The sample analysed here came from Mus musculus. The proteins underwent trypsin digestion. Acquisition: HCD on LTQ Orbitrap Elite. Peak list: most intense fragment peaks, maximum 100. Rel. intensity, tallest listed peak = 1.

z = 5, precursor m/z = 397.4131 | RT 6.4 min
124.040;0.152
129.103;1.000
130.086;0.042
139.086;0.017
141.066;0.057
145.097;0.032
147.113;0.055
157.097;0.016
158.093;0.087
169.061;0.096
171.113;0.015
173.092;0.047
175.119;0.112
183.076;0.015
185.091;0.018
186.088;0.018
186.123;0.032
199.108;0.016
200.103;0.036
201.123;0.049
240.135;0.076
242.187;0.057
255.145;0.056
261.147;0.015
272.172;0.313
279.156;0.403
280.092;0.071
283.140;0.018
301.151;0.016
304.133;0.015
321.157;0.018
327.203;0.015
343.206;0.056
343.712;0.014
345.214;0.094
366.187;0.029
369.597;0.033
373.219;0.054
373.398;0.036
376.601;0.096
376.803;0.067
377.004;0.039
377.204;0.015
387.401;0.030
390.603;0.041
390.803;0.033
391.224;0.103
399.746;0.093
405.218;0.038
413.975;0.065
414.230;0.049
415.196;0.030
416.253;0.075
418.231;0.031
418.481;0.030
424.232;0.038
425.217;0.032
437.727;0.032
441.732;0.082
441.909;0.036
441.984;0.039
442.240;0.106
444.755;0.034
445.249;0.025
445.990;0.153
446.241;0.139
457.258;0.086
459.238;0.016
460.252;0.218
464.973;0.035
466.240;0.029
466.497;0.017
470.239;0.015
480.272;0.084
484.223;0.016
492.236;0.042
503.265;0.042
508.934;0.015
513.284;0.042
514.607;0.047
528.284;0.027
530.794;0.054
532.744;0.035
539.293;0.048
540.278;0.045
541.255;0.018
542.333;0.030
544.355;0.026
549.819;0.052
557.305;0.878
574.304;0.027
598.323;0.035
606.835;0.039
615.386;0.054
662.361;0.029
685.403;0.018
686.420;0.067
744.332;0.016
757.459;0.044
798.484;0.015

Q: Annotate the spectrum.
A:
175.119,y1 +R
272.172,y2 +P
373.219,y3 +T
460.252,y4 +S
557.305,y5 +P
279.156,y5^2
685.403,y6 +K
343.206,y6^2
798.484,y7 +L
399.746,y7^2
457.258,y8^2 +D
549.819,y10^2 +GK
606.835,y11^2 +N
514.607,y14^3 +SNQ
186.088,b2 +NA
442.240,b4 +QK
255.145,y2-NH3
539.293,y5-H2O
540.278,y5-NH3
598.323,y11-NH3^2
662.361,y12-NH3^2
169.061,b2-NH3
424.232,b4-H2O
425.217,b4-NH3
158.093,a2
157.097,int PS-CO
171.113,int TP-CO
185.091,int PS
186.123,int GK
199.108,int TP
200.103,int AQ
242.187,int LK
301.151,int GKD
415.196,int NGKD

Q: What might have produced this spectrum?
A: NAQKSNQNGKDLKPSTPR (99%)

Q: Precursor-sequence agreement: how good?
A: The deviation from the calculated m/z of 397.4131 is -0.1 ppm.